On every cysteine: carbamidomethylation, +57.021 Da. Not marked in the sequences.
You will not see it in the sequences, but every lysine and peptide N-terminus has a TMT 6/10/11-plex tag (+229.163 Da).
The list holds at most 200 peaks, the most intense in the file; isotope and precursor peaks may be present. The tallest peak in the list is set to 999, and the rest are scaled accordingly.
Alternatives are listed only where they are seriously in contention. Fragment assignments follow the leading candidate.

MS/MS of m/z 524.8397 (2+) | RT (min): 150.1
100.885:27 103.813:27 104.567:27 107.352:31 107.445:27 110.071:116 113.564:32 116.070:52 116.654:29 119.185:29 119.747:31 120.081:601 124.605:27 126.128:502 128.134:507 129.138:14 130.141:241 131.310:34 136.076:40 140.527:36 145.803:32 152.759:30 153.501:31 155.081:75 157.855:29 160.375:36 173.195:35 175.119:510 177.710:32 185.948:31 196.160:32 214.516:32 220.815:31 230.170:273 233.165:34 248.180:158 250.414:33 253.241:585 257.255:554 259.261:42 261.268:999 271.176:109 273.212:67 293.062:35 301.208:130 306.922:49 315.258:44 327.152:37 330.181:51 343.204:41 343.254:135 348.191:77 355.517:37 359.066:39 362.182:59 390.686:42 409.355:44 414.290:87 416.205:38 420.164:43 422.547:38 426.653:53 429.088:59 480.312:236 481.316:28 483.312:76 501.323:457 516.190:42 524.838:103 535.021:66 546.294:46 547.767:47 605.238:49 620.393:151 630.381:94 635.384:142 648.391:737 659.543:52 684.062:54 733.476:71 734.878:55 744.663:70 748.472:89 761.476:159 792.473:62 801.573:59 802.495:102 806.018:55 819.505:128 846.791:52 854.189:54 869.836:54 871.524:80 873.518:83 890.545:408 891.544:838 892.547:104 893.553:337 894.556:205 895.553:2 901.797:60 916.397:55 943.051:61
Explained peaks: 175.12 -> y1 +R, 635.38 -> y5, 748.47 -> y6 +L, 301.21 -> b1 +A, 414.29 -> b2 +L, 501.32 -> b3 +S, 648.39 -> b4 +F, 761.48 -> b5 +I, 271.18 -> y2-NH3, 483.31 -> b3-H2O, 630.38 -> b4-H2O, 273.21 -> a1, 620.39 -> a4, 733.48 -> a5, 524.84 -> prec++, 330.18 -> LSF-H2O internal, 348.19 -> LSF internal, 120.08 -> imm. F, 230.17 -> whole tag, 126.13 -> reporter ion, 128.13 -> reporter ion, 129.14 -> reporter ion, 130.14 -> reporter ion
Interpretation: ALSFILR
Reliability: very low, 30%
Runners-up: AISFLLR [very low, 30%]; ALSFLLR [very low, 30%]
Neutral mass: 1047.665 Da

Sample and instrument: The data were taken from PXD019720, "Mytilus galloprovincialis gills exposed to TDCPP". Sample: Mytilus galloprovincialis. Sample details: run type: fraction series; material: gills; mixed conditions: control, solvent control (acetone) and TDCPP 10 µg/L at 7 and 28 days; extract: high pH reversed-phase peptide fraction; fraction: fraction 8. The sample was digested using trypsin. The instrument used was LTQ Orbitrap Elite.